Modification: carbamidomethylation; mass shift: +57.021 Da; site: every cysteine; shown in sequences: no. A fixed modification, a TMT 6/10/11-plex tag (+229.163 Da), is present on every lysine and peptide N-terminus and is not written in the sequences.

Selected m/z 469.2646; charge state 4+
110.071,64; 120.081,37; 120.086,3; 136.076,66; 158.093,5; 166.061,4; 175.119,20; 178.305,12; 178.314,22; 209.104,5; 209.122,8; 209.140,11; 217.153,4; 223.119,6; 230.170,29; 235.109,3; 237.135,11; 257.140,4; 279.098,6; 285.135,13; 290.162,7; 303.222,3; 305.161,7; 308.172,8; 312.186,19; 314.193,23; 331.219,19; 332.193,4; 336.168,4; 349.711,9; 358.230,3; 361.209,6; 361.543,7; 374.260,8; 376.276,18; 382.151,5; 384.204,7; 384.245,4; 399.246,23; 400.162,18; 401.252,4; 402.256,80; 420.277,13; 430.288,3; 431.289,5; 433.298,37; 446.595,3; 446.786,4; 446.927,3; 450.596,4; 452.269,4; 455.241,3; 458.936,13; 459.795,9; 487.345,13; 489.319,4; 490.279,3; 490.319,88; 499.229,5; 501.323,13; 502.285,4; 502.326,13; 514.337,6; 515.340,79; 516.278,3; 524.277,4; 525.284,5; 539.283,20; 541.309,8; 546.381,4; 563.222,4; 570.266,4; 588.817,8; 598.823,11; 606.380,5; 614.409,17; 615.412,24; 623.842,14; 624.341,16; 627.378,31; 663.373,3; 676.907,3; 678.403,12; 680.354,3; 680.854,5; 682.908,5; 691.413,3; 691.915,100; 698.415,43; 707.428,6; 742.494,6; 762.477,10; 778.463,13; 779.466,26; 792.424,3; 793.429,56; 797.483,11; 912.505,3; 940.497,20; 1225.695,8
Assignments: y1 +K = 376.276, y2 +G = 433.298, y2++ = 217.153, y3 +G = 490.319, y4 +H = 627.378, y4++ = 314.193, y5 +A = 698.415, y5++ = 349.711, y6 +V = 797.483, y6++ = 399.246, y7+++ +H = 312.186, y8++ +F = 541.309, y8+++ = 361.209, y9++ +D = 598.823, y10++ +Y = 680.354, b1 +T = 331.219, b2 +A = 402.256, b3 +L = 515.340, b4 +Y = 678.403, b5 +D = 793.429, b6 +F = 940.497, b7++ +H = 539.283, b8++ +V = 588.817, b9++ +A = 624.341, b2-H2O = 384.245, a1 = 303.222, a2 = 374.260, a3 = 487.345, a6 = 912.505, internal-AH = 209.104, internal-HV-CO = 209.140, internal-HV = 237.135, internal-FH-CO = 257.140, internal-YD = 279.098, internal-FH = 285.135, internal-HVA = 308.172, internal-FHV = 384.204, internal-DFH = 400.162, internal-FHVA = 455.241, internal-DFHV = 499.229, internal-YDFH = 563.222, H immonium = 110.071, F immonium = 120.081, Y immonium = 136.076, tag ion = 230.170, y8+++ 13C = 361.543, y10++ 13C = 680.854
Call: TALYDFHVAHGGK
Estimated probability: 99%
Modified residues: only the fixed ones | Monoisotopic mass: 1873.0252 Da | Error: +2.2 ppm | Bond coverage: 12 of 12 | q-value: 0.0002

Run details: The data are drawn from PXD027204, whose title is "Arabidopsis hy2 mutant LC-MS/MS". Derived from Arabidopsis thaliana. Recorded for this sample: strain: Col-4; material: seedlings; genotype: wild type; medium: half-strength Murashige and Skoog, 1% sucrose, agar; fraction: 5. Cleaved with trypsin. Spectra from Orbitrap Fusion Lumos, fragmentation method HCD.